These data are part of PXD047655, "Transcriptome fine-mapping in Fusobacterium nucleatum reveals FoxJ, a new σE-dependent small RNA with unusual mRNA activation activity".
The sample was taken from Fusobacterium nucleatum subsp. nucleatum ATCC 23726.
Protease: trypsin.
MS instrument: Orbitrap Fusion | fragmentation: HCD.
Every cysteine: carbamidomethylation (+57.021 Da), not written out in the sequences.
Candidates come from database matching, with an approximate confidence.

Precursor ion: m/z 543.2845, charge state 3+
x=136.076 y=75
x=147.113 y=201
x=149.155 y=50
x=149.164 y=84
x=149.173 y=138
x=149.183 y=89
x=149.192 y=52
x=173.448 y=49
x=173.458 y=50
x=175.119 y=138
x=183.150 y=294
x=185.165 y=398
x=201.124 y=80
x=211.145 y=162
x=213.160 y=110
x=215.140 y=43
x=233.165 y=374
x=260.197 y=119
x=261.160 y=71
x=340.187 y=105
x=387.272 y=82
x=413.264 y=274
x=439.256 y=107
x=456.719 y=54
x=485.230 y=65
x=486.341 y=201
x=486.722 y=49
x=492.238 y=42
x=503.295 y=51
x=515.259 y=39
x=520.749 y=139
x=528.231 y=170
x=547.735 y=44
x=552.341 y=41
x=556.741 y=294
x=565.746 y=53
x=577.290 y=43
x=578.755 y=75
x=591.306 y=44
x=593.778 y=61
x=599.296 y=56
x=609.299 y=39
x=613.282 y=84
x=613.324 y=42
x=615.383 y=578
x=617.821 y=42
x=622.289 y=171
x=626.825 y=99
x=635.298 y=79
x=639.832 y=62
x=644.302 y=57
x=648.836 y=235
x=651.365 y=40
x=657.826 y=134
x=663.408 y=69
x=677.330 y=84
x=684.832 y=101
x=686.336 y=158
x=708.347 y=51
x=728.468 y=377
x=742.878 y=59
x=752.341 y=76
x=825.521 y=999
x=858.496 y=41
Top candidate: unknown
Neutral mass: 1626.832 Da